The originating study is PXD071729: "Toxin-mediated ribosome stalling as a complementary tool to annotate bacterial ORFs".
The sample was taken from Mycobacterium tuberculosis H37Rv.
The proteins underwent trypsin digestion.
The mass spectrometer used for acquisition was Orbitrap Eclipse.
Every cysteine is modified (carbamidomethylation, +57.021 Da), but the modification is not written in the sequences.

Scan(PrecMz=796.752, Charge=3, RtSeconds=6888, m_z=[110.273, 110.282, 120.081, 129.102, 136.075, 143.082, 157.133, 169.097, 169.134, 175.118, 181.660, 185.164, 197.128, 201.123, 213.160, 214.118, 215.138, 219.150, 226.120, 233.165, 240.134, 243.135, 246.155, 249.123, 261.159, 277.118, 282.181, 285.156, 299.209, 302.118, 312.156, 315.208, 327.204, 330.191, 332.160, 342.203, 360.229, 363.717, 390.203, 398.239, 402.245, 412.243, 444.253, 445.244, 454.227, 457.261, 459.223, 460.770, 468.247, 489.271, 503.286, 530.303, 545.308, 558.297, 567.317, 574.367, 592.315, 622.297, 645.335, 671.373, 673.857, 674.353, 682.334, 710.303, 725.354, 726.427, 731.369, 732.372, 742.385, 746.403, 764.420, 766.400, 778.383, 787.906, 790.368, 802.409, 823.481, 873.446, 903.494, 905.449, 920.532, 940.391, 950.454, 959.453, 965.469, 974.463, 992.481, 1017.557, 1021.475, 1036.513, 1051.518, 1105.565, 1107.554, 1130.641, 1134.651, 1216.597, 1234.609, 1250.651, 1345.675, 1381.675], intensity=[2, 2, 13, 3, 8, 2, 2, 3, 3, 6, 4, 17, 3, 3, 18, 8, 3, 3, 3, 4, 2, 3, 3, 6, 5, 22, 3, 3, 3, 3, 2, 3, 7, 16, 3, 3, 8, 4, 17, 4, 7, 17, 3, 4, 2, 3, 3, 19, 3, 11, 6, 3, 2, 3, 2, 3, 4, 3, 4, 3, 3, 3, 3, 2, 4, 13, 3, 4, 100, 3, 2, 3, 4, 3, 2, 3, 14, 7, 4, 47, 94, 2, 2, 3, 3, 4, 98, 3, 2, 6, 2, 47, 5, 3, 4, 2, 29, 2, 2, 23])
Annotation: 120.081 [Imm-F] | 136.075 [Imm-Y] | 143.082 [b2] | 175.118 [y1] | 214.118 [b3] | 299.209 [a4] | 327.204 [b4] | 363.717 [y7^2+] | 398.239 [b5] | 412.243 [y8^2+] | 460.770 [y9^2+] | 530.303 [y5] | 545.308 [b6] | 674.353 [b7] | 726.427 [y7] | 802.409 [b8] | 823.481 [y8] | 873.446 [b9] | 903.494 [y9-NH3] | 920.532 [y9] | 1036.513 [b10] | 1107.554 [b11] | 1134.651 [y11]
Proposed peptide: AAALAFEQAYAM[Oxidation]TLPPPVVAANR
Confidence in the match: 99%
Explained intensity: 28%
Cleavages seen: 16 of 22
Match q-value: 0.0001
Source protein: Transporter PPE51 (PPE51, P9WHY3)
Position in protein: 92-114
Taxon: Mycobacterium tuberculosis
Measured neutral mass: 2387.234 Da
Order taken from the database: T13-L14, P17-V18, V19-N22
Likely also present: VLFELSYPNEGVAR (2+, m/z 797.42): 213.160 [b2] | 246.155 [y2] | 360.229 [b3] | 402.245 [y4] | 489.271 [b4] | 645.335 [y6] | 742.385 [y7] | 905.449 [y8] | 992.481 [y9] | 1105.565 [y10] | 1234.609 [y11] | 1381.675 [y12]